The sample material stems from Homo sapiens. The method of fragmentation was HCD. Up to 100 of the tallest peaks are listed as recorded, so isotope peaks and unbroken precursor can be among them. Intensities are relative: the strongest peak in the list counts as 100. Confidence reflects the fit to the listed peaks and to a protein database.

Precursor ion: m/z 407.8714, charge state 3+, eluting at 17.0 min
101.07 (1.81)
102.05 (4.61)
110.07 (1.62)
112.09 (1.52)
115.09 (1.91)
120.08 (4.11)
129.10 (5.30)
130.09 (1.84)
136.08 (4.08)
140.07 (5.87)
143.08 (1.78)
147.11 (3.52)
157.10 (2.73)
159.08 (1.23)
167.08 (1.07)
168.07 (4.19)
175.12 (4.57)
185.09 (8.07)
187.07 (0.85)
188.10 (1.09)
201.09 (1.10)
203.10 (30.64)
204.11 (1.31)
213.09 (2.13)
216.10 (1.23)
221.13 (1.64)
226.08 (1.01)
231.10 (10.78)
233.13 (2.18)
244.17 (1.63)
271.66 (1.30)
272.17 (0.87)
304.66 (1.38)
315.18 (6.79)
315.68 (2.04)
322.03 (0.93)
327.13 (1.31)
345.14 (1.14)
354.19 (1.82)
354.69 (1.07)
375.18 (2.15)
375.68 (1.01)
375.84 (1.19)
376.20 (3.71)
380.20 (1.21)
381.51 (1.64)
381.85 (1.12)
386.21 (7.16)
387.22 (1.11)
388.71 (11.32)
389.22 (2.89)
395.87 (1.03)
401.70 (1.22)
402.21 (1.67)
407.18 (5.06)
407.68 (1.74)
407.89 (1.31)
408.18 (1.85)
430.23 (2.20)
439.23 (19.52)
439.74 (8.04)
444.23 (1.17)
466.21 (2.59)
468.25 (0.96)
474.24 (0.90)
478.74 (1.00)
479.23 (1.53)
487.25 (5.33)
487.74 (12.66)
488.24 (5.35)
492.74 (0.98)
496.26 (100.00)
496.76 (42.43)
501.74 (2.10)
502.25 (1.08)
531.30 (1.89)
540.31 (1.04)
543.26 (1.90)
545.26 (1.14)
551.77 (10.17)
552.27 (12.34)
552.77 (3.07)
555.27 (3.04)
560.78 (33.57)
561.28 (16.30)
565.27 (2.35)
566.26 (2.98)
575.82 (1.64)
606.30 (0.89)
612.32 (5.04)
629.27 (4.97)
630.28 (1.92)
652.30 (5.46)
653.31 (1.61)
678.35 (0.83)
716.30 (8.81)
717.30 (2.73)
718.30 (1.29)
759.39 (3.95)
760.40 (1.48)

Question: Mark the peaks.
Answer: 175.12 y1 +R | 386.21 y4 +PGG | 271.66 y5++ +R | 315.18 y6++ +S | 388.71 y7++ +F | 439.23 y8++ +T | 496.26 y9++ +N | 560.78 y10++ +E | 231.10 b2 +TE | 345.14 b3 +N | 612.32 y6-NH3 | 759.39 y7-NH3 | 380.20 y7-NH3++ | 430.23 y8-H2O++ | 487.25 y9-H2O++ | 487.74 y9-NH3++ | 551.77 y10-H2O++ | 552.27 y10-NH3++ | 213.09 b2-H2O | 327.13 b3-H2O | 203.10 a2 | 188.10 NT-CO internal | 216.10 NT internal | 102.05 imm E | 112.09 imm R-NH3 | 120.08 imm F | 204.11 a2 isotope | 315.68 y6++ isotope | 389.22 y7++ isotope | 439.74 y8++ isotope | 488.24 y9-NH3++ isotope | 496.76 y9++ isotope | 552.77 y10-NH3++ isotope | 561.28 y10++ isotope | 760.40 y7-NH3 isotope

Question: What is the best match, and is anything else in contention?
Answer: TENTFSRPGGR
Estimated confidence: almost certain

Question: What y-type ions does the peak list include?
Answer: y1, y4, y5, y6, y7, y8, y9 and y10.

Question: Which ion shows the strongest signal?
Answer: m/z 496.26 is assigned as y9++, that is, the last 9 residues (NTFSRPGGR), charge 2+.

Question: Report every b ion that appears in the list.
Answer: b2 and b3.